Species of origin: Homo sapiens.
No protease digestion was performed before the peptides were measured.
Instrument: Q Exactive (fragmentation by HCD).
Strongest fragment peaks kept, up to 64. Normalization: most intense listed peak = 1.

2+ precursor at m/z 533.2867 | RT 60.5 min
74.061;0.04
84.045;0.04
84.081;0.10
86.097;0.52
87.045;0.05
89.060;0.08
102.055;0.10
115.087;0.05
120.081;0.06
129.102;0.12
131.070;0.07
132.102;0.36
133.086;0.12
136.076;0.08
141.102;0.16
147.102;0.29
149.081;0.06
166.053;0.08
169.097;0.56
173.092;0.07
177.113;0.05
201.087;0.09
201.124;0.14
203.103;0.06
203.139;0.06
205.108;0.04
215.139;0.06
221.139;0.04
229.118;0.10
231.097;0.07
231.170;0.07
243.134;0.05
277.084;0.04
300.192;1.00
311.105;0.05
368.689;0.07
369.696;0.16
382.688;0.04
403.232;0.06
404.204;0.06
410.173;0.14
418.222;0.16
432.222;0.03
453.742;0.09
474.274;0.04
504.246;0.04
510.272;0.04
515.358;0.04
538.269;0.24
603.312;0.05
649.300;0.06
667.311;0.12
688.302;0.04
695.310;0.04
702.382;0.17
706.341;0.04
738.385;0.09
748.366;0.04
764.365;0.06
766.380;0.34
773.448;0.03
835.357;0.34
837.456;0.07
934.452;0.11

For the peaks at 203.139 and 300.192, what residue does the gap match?
Taking the difference yields 97.053, in agreement with proline (P), residue mass 97.053.

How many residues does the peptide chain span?
A total of 9 residues.

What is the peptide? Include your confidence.
VEKM(+15.99)YVPAL (confidence 99%)

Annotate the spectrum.
- y1, 132.102
- y2, 203.139
- y3, 300.192
- y7, 837.456
- b2, 229.118
- b4, 504.246
- b5, 667.311
- b6, 766.380
- b7^2+, 432.222
- b5-64, 603.312
- b5-18, 649.300
- b6-64, 702.382
- b6-18, 748.366
- a2, 201.124
- a6, 738.385
- internal-M(+15.99)YV, 410.173
- internal-KM(+15.99)YV, 538.269
- E-18 immonium, 84.045
- K-17 immonium, 84.081
- L/I immonium, 86.097
- E immonium, 102.055
- Y immonium, 136.076

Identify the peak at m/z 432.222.
m/z 432.222 is identified as b7^2+, representing the first 7 residues (VEKMYVP), charge 2+.

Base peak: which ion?
m/z 300.192, ion y3, the last 3 residues (PAL), charge 1+.

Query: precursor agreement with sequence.
By calculation the m/z is 533.2861, which means an error of +1.2 ppm.